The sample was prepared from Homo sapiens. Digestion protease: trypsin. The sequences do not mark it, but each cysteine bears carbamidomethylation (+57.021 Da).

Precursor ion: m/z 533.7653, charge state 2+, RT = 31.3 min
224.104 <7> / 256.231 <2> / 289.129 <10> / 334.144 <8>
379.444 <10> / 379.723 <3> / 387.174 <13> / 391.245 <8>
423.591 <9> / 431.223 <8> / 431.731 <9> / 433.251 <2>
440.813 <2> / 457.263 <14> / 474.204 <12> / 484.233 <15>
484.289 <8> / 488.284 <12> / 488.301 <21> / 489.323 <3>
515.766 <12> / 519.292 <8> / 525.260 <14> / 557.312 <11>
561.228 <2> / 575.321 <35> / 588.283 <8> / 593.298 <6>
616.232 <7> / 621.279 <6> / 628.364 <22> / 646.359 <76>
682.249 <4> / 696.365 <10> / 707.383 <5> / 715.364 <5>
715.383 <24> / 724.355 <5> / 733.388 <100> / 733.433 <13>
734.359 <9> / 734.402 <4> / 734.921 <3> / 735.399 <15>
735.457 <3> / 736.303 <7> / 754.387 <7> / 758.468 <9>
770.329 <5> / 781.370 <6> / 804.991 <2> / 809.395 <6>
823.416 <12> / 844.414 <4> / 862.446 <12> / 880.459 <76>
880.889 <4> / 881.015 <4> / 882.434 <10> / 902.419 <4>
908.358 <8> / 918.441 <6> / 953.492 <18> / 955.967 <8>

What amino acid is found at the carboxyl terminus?
It is lysine (K).

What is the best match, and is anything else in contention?
GEFSASPMLK
Match confidence: 99%

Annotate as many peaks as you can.
mz,ion
334.144,b3
431.731,y8-H2O++
474.204,b5-H2O
488.284,y4
557.312,y5-H2O
561.228,b6-H2O
575.321,y5
646.359,y6
715.383,y7-H2O
733.388,y7
862.446,y8-H2O
880.459,y8

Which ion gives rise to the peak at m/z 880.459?
You are looking at y8 at m/z 880.459, which corresponds to the last 8 residues (FSASPMLK), charge 1+.